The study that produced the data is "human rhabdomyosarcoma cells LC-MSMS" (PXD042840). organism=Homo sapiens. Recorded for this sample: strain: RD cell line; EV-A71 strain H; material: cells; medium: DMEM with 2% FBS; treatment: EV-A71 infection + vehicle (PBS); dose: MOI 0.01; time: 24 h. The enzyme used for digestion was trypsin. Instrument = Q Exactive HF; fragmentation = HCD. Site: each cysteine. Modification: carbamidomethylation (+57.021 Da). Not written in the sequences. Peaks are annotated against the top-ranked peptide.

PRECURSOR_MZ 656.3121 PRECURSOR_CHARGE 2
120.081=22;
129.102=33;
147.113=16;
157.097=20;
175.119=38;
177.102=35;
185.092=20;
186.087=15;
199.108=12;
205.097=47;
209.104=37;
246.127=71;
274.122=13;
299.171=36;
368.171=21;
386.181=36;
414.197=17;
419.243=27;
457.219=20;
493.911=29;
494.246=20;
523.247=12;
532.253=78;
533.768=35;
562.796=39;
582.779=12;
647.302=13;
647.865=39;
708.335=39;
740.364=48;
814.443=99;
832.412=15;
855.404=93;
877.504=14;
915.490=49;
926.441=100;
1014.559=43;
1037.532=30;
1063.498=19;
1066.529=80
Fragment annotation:
120.08,immonium F
175.12,y1
368.17,b3-18
386.18,b3
419.24,y3
457.22,b4
523.25,y9-18^2+
532.25,y9^2+
582.78,y10^2+
647.30,p-18^2+
708.34,y6
855.40,y7
926.44,y8
1063.50,y9
Possible peptides: {"FTHAFSSDLMR": "99%"}
Chemical formula: C58H86N16O17S
Calculated mass: 1310.6078 Da
Precursor error: +1.4 ppm
Explained intensity: 37%
Bonds covered: 7 of 10
Protein: Fructose-2,6-bisphosphatase TIGAR (TIGAR, Q9NQ88)
Protein positions: 51-61
Taxon: Homo sapiens
Neutral mass: 1310.610 Da
Residues whose order the peaks leave open: S6-D8, L9-M10